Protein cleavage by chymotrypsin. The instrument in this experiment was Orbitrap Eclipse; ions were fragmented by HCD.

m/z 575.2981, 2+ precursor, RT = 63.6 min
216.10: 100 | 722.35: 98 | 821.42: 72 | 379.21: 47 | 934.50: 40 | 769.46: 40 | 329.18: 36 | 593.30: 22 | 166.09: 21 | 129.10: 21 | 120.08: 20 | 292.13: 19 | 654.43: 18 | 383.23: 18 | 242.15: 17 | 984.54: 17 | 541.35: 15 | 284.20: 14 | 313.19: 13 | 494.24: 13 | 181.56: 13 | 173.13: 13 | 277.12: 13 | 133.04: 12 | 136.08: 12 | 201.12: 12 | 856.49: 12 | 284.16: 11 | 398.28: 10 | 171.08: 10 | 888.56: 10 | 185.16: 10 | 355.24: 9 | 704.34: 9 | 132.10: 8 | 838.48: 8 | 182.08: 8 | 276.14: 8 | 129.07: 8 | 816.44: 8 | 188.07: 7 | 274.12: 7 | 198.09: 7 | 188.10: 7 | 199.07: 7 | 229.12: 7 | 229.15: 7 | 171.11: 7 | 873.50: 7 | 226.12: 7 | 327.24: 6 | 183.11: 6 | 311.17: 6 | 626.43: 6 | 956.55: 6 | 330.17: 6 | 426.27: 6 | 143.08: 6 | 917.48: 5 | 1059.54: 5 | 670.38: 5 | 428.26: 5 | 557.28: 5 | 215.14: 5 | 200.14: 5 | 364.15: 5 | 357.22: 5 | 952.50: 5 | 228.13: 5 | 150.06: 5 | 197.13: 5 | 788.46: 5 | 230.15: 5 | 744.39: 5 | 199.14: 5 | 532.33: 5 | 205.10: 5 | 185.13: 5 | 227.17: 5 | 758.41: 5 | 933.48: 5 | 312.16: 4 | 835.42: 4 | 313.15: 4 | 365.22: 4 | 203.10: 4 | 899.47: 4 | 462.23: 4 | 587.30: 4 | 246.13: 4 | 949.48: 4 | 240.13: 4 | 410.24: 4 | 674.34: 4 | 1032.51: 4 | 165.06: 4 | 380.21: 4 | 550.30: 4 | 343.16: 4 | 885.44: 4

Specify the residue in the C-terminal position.
Phenylalanine, written F.

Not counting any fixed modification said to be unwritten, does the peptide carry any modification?
No, there is none to report.

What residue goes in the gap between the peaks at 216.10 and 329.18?
The observed gap, 113.08, agrees with the residue mass of leucine or isoleucine (L/I), 113.08.

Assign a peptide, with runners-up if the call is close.
  TNLVEVDGRF | near certain

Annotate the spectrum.
  166.09 y1
  379.21 y3
  494.24 y4
  593.30 y5
  722.35 y6
  821.42 y7
  934.50 y8
  216.10 b2
  329.18 b3
  704.34 y6-H2O
  917.48 y8-NH3
  198.09 b2-H2O
  199.07 b2-NH3
  311.17 b3-H2O
  312.16 b3-NH3
  410.24 b4-H2O
  188.10 a2
  200.14 internal NL-CO
  201.12 internal VE-CO
  228.13 internal NL
  229.12 internal VE
  120.08 immonium F

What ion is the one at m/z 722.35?
m/z 722.35: y6, the last 6 residues (EVDGRF), charge 1+.

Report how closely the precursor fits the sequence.
Using the theoretical m/z of 575.2986, one obtains an error of -0.8 ppm.

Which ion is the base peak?
Peak at m/z 216.10, assigned b2: the first 2 residues (TN), charge 1+.

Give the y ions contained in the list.
y1, y3, y4, y5, y6, y7 and y8.